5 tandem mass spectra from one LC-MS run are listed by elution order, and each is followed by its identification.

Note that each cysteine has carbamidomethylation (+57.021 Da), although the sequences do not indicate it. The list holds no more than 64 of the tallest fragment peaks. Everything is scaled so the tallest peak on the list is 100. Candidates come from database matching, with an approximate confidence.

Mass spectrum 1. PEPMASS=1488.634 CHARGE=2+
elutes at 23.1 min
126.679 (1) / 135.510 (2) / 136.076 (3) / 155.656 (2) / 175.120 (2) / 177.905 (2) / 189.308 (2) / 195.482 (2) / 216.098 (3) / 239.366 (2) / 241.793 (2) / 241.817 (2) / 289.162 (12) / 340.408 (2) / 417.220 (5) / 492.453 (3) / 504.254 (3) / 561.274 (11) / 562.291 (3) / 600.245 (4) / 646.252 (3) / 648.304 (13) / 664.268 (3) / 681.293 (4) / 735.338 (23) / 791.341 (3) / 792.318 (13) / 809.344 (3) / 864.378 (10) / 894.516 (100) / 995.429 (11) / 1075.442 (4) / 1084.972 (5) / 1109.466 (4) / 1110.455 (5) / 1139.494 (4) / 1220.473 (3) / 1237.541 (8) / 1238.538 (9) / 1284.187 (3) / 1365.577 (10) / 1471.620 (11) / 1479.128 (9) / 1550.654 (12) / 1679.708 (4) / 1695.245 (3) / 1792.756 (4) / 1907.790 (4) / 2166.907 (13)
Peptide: QSSYSQQPYNNQGQQQNMESSGSQGGR as its M+1 isotope
Match probability: 0.90
Competing matches: none
Modified residues: none; Monoisotopic mass: 2974.2496 Da; Share of listed intensity explained: 55%; Source protein: TATA-binding protein-associated factor 2N (TAF15, Q92804); Location: 75-101; Organism: Homo sapiens
Fragment assignments: 735.338 -> y8+ | 2166.907 -> y20+ | 792.318 -> b7-NH3+ | 648.304 -> y7+ | 289.162 -> y3+ | 1550.654 -> y15+ | 995.429 -> y10+ | 561.274 -> y6+ | 1365.577 -> y13+ | 864.378 -> y9+ | 1238.538 -> y12+ iso1 | 1479.128 -> parent-H2O++ | 1237.541 -> y12+ | 417.220 -> y4+ | 681.293 -> b6+ | 1109.466 -> y11+ | 1139.494 -> y21-NH3++ | 1792.756 -> y17+ | 1075.442 -> y20-NH3++ | 791.341 -> b7-H2O+ | 136.076 -> Y immonium | 1220.473 -> y12-NH3+ | 504.254 -> y5+ | 809.344 -> b7+ | 664.268 -> b6-NH3+ | 216.098 -> b2+ | 175.120 -> y1+

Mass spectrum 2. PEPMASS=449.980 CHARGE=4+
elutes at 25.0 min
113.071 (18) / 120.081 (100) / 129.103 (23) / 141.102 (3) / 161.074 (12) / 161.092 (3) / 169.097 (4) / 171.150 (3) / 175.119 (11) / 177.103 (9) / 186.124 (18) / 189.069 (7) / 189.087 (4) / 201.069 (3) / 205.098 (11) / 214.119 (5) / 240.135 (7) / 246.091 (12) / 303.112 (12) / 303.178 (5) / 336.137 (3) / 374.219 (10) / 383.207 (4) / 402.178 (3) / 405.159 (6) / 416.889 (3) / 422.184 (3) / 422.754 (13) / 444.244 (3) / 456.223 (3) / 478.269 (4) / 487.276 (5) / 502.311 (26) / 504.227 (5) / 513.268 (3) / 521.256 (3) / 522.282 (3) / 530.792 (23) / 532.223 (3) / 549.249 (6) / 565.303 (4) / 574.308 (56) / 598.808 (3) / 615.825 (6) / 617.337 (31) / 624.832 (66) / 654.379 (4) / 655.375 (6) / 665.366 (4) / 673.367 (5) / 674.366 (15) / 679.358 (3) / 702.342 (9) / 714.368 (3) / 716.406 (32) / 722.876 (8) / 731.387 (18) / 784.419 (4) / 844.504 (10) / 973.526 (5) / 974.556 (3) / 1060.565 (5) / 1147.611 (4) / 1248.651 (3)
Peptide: FGMNVTSSEKVDKAQR
Match probability: 0.99
Competing matches: none
Modified residues: none; Monoisotopic mass: 1795.8887 Da; Share of listed intensity explained: 82%; Source protein: Phosphatidylinositol-3,5-bisphosphate 3-phosphatase MTMR14 (MTMR14, Q8NCE2); Location: 223-238; Organism: Homo sapiens
Fragment assignments: 120.081 -> F immonium | 624.832 -> y11++ | 574.308 -> y10++ | 716.406 -> y6+ | 617.337 -> y5+ | 502.311 -> y4+ | 530.792 -> y9++ | 186.124 -> NV-CO internal | 731.387 -> y13++ | 674.366 -> y12++ | 422.754 -> y7++ | 303.112 -> GMN internal | 246.091 -> MN internal | 161.074 -> GM-CO internal | 205.098 -> b2+ | 175.119 -> y1+ | 844.504 -> y7+ | 374.219 -> y3+ | 177.103 -> a2+ | 722.876 -> y13-NH3++ | 189.069 -> GM internal | 549.249 -> b5+ | 405.159 -> TSSE internal | 615.825 -> y11-H2O++ | 214.119 -> NV internal | 487.276 -> y8++ | 303.178 -> y2+ | 565.303 -> y10-H2O++ | 1147.611 -> y10+ | 383.207 -> y10+++ | 665.366 -> y12-H2O++ | 478.269 -> y8-H2O++ | 189.087 -> TS internal | 416.889 -> y11+++ | 402.178 -> GMNV internal | 522.282 -> y9-NH3++ | 521.256 -> a5+ | 336.137 -> b3+ | 1248.651 -> y11+ | 444.244 -> SEKV internal | 532.223 -> b5-NH3+ | 161.092 -> TS-CO internal

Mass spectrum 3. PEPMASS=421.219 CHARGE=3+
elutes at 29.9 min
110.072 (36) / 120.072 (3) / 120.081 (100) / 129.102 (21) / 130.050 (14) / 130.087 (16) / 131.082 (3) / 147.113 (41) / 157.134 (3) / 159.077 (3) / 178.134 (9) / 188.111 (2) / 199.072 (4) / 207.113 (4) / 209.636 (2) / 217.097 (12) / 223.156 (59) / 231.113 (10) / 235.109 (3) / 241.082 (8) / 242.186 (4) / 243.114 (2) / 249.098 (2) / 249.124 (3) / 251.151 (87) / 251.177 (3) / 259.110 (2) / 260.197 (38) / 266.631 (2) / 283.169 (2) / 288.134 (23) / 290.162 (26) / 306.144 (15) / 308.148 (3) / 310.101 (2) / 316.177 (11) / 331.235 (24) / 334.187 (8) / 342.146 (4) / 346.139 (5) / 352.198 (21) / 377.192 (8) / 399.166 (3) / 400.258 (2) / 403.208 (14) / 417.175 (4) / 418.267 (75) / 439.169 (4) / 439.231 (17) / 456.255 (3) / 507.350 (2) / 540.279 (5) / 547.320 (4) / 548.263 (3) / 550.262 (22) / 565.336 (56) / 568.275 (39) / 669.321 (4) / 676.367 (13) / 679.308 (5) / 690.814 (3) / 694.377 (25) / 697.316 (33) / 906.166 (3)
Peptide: HITSEEFSALK
Match probability: 0.99
Competing matches: none
Modified residues: none; Monoisotopic mass: 1260.6350 Da; Share of listed intensity explained: 85%; Source protein: Phosphatidylinositol-3,5-bisphosphate 3-phosphatase MTMR14 (MTMR14, Q8NCE2); Location: 399-409; Organism: Homo sapiens
Fragment assignments: 120.081 -> F immonium | 251.151 -> b2+ | 418.267 -> y4+ | 223.156 -> a2+ | 565.336 -> y5+ | 147.113 -> y1+ | 568.275 -> b5+ | 260.197 -> y2+ | 110.072 -> H immonium | 697.316 -> b6+ | 694.377 -> y6+ | 331.235 -> y3+ | 288.134 -> FSA-H2O internal | 550.262 -> b5-H2O+ | 352.198 -> b3+ | 129.102 -> y1-H2O+ | 439.231 -> b4+ | 130.087 -> y1-NH3+ | 306.144 -> FSA internal | 403.208 -> y7-H2O++ | 676.367 -> y6-H2O+ | 217.097 -> FS-H2O internal | 334.187 -> b3-H2O+ | 679.308 -> b6-H2O+ | 540.279 -> a5+ | 242.186 -> y2-H2O+ | 547.320 -> y5-H2O+ | 207.113 -> FS-CO internal | 669.321 -> a6+ | 131.082 -> SA-CO internal | 159.077 -> SA internal | 235.109 -> FS internal | 400.258 -> y4-H2O+ | 209.636 -> y4++ | 283.169 -> y5++

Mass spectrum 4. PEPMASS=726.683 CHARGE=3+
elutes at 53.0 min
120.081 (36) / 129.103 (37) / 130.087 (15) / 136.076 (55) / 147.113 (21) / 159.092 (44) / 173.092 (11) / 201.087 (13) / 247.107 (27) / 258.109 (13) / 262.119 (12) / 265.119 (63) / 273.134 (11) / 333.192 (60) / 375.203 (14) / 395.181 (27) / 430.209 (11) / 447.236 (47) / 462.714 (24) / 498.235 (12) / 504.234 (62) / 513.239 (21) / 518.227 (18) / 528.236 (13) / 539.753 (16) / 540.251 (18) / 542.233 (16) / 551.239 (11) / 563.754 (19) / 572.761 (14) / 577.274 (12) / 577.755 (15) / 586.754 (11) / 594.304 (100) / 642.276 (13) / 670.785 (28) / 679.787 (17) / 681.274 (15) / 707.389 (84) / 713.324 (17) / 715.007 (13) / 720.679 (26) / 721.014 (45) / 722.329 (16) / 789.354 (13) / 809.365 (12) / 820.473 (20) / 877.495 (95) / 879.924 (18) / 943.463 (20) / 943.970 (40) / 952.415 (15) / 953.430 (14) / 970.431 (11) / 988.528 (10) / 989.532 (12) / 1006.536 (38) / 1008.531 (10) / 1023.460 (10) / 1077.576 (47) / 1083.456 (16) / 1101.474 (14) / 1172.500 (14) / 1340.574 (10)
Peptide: EYKDRDYMAEGLIFNWK
Match probability: 0.99
Competing matches: none
Modified residues: none; Monoisotopic mass: 2177.0252 Da; Share of listed intensity explained: 77%; Source protein: Phosphatidylinositol-3,5-bisphosphate 3-phosphatase MTMR14 (MTMR14, Q8NCE2); Location: 257-273; Organism: Homo sapiens
Fragment assignments: 594.304 -> y4+ | 877.495 -> y7+ | 707.389 -> y5+ | 265.119 -> a2+ | 333.192 -> y2+ | 136.076 -> Y immonium | 447.236 -> y3+ | 1077.576 -> y9+ | 721.014 -> parent-NH3+++ | 159.092 -> W immonium | 943.970 -> y15++ iso1 | 1006.536 -> y8+ | 129.103 -> y1-H2O+ | 120.081 -> F immonium | 670.785 -> b11-H2O++ | 395.181 -> b6-H2O++ | 720.679 -> parent-H2O+++ | 147.113 -> y1+ | 943.463 -> y15++ | 820.473 -> y6+ | 518.227 -> b4-H2O+ | 679.787 -> b11++ | 1083.456 -> b8-H2O+ | 542.233 -> b8-H2O++ | 130.087 -> y1-NH3+ | 952.415 -> b7-H2O+ | 577.755 -> b9-H2O++ | 1101.474 -> b8+ | 1172.500 -> b9+ | 375.203 -> IFN internal | 789.354 -> b6-H2O+ | 201.087 -> AE internal | 642.276 -> b10-H2O++ | 258.109 -> AEG internal | 262.119 -> FN internal | 577.274 -> y4-NH3+ | 989.532 -> y8-H2O+ iso1 | 430.209 -> y3-NH3+ | 173.092 -> AE-CO internal | 970.431 -> b7+ | 551.239 -> b8++ | 586.754 -> b9++ | 988.528 -> y8-H2O+

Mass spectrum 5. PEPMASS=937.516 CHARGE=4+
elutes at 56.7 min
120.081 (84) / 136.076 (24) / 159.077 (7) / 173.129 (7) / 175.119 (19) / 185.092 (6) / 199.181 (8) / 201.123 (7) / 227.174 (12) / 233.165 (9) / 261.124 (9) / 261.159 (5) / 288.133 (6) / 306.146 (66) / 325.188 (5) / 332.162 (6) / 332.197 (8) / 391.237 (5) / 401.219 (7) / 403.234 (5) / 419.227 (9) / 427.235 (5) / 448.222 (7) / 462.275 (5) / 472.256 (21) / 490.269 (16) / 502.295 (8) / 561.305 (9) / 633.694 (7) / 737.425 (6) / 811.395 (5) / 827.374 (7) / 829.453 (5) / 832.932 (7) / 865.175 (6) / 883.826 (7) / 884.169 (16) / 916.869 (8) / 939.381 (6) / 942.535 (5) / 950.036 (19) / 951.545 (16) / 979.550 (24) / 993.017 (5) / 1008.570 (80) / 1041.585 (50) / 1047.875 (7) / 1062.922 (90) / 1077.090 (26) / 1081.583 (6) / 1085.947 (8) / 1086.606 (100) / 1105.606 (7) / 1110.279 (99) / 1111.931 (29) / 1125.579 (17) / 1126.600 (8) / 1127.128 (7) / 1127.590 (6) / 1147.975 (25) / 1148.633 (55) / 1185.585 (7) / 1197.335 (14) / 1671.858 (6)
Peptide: SAFLAAYSSTVGLRAVAPSPSGAIGGLLEQFARGVGLR
Match probability: 0.90
Competing matches: none
Modified residues: none; Monoisotopic mass: 3746.0268 Da; Share of listed intensity explained: 74%; Source protein: Phosphatidylinositol-3,5-bisphosphate 3-phosphatase MTMR14 (MTMR14, Q8NCE2); Location: 606-643; Organism: Homo sapiens
Fragment assignments: 1086.606 -> y33+++ | 1110.279 -> y34+++ | 1062.922 -> y32+++ | 120.081 -> F immonium | 1008.570 -> y31+++ | 306.146 -> b3+ | 1041.585 -> y21++ | 1077.090 -> y22++ | 1147.975 -> y35+++ | 979.550 -> y30+++ | 136.076 -> Y immonium | 472.256 -> b5-H2O+ | 175.119 -> y1+ | 490.269 -> b5+ | 227.174 -> LL internal | 233.165 -> FL-CO internal | 561.305 -> b6+ | 419.227 -> b4+ | 916.869 -> y28+++ | 502.295 -> y9++ | 332.197 -> AFL internal | 199.181 -> LL-CO internal | 401.219 -> b4-H2O+ | 883.826 -> y27+++ | 173.129 -> TV-CO internal | 159.077 -> b2+ | 201.123 -> TV internal | 1081.583 -> b23++ | 288.133 -> b3-H2O+ | 185.092 -> PS internal | 391.237 -> a4+ | 811.395 -> b8+ | 403.234 -> AFLA internal | 462.275 -> a5+ | 261.159 -> FL internal

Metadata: The sample is from Homo sapiens. The digestion used trypsin. The technique used to fragment the peptides was HCD.